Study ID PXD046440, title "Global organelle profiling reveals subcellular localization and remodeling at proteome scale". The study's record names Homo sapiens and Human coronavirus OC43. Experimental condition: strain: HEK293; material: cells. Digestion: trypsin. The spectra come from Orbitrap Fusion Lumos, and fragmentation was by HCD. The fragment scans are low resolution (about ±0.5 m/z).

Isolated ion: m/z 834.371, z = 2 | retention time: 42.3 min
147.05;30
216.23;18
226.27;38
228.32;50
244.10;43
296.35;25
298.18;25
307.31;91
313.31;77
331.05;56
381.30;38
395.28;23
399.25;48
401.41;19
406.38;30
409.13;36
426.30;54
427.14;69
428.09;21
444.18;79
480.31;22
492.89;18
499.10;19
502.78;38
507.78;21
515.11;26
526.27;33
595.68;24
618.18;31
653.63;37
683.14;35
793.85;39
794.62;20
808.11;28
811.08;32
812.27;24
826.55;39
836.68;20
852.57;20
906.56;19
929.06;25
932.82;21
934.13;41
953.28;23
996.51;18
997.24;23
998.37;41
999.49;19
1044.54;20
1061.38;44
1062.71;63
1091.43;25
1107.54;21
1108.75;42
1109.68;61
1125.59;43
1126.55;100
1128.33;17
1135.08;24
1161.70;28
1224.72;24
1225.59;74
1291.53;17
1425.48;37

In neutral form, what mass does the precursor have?
1666.727 Da, i.e. (m/z − 1.00728) × 2.

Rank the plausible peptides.
QDSLVQWEM(ox)EVC(cam)K, 99%

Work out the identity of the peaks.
[(147.05, "y1"), (216.23, "a2"), (244.10, "b2"), (307.31, "y2"), (331.05, "b3"), (406.38, "y3 or y6^2+"), (426.30, "b4-H2O"), (427.14, "b4-NH3"), (428.09, "b4-NH3 iso1"), (444.18, "b4"), (499.10, "y7^2+"), (526.27, "b5-NH3"), (811.08, "y6"), (997.24, "y7"), (1107.54, "y8-H2O"), (1125.59, "y8"), (1224.72, "y9")]

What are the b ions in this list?
b2, b3 and b4.